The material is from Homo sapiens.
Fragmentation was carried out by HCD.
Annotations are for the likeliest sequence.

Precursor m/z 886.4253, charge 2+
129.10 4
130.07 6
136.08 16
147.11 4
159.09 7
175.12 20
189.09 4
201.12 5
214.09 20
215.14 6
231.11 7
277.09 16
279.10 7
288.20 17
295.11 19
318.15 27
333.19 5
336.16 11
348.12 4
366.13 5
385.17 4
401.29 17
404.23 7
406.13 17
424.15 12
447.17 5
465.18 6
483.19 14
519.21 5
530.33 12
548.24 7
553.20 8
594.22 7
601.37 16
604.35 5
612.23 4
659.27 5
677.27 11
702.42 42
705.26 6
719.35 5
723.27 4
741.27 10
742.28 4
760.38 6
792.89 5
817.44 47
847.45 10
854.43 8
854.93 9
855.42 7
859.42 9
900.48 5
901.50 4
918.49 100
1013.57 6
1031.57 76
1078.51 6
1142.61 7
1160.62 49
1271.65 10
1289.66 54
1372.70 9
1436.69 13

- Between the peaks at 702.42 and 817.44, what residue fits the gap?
  The spacing of 115.02 matches aspartate (D), whose residue mass is 115.03.

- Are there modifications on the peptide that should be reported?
  Yes, it carries oxidation on M4.

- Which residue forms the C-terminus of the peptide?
  Arginine [R].

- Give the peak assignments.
  y1 +R 175.12, y2 +I 288.20, y3 +I 401.29, y4 +E 530.33, y5 +A 601.37, y6 +T 702.42, y7 +D 817.44, y8 +T 918.49, y9 +L 1031.57, y10 +E 1160.62, y11 +E 1289.66, y12 +M(ox) 1436.69, b2 +ST 189.09, b3 +F 336.16, b4 +M(ox) 483.19, b5 +E 612.23, b6 +E 741.27, y8-H2O 900.48, y9-H2O 1013.57, y10-H2O 1142.61, y11-H2O 1271.65, y12-CH4SO 1372.70, b3-H2O 318.15, b4-H2O 465.18, b5-CH4SO 548.24, b5-H2O 594.22, b6-H2O 723.27, parent-CH4SO 2+ 854.43, LT internal 215.14, M(ox)E internal 277.09, FM(ox) internal 295.11, M(ox)EE internal 406.13, FM(ox)E internal 424.15, M(ox)EEL internal 519.21, FM(ox)EE internal 553.20, parent-CH4SO 2+ isotope 854.93

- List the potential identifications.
  STFM(ox)EELTDTAEIIR - 0.99

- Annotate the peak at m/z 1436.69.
  You are looking at y12 at m/z 1436.69, which corresponds to the last 12 residues (MEELTDTAEIIR), charge 1+.

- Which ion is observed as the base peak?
  The m/z 918.49 peak is y8, meaning the last 8 residues (TDTAEIIR), charge 1+.

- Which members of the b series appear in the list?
  b2, b3, b4, b5 and b6.

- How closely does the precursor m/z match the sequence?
  Calc. m/z 886.4246, error +0.8 ppm.